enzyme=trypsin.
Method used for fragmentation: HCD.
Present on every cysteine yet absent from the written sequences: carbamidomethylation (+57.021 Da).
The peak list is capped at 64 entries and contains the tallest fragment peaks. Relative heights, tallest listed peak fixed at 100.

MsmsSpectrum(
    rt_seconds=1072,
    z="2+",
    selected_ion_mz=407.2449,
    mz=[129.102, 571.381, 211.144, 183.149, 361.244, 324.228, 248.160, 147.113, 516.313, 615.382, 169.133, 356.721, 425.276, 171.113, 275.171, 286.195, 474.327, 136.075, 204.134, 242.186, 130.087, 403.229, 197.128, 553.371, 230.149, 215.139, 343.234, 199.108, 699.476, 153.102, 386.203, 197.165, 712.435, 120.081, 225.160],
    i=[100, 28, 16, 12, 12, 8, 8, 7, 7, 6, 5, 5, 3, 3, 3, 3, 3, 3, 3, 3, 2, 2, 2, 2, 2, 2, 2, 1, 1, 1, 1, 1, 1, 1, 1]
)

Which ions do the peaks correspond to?
y1 147.113, y2 204.134, y3 275.171, y4 403.229, y5 516.313, y6 615.382, y7 712.435, y7^2+ 356.721, b2 199.108, y1-H2O 129.102, y1-NH3 130.087, y4-NH3 386.203, a2 171.113

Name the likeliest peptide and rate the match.
#1 TPVLQAGK 0.99